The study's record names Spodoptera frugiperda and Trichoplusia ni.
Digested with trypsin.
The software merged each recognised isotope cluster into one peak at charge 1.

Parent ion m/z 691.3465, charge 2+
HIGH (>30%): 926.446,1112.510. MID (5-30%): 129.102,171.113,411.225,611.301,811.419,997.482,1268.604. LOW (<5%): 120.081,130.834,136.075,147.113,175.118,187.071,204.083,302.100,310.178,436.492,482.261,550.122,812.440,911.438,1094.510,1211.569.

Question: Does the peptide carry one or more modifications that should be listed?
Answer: Yes (deamidation on N4).

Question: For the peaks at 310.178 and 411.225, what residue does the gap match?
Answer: A residue mass of 101.048, that of threonine (T), matches the observed gap of 101.047.

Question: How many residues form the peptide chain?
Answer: 13 residues long.

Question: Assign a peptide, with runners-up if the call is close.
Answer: LGVN[+0.9840]ADSIEATYK
Match confidence: 99%

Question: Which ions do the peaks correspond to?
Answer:
147.113: y1 +K
310.178: y2 +Y
411.225: y3 +T
482.261: y4 +A
611.301: y5 +E
811.419: y7 +SI
926.446: y8 +D
997.482: y9 +A
1112.510: y10 +N[+0.9840]
1211.569: y11 +V
1268.604: y12 +G
171.113: b2 +LG
129.102: y1-18
1094.510: y10-18
187.071: int N[+0.9840]A
302.100: int N[+0.9840]AD
136.075: Imm-Y

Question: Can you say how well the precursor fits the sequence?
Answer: By calculation the m/z is 691.3459, which means an error of +0.8 ppm.

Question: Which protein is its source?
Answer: Large ribosomal subunit protein uL18 (LOC113492511, A0A7E5VBX4, Trichoplusia ni), residues 229 to 241.

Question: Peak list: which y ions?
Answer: y1, y2, y3, y4, y5, y7, y8, y9, y10, y11 and y12.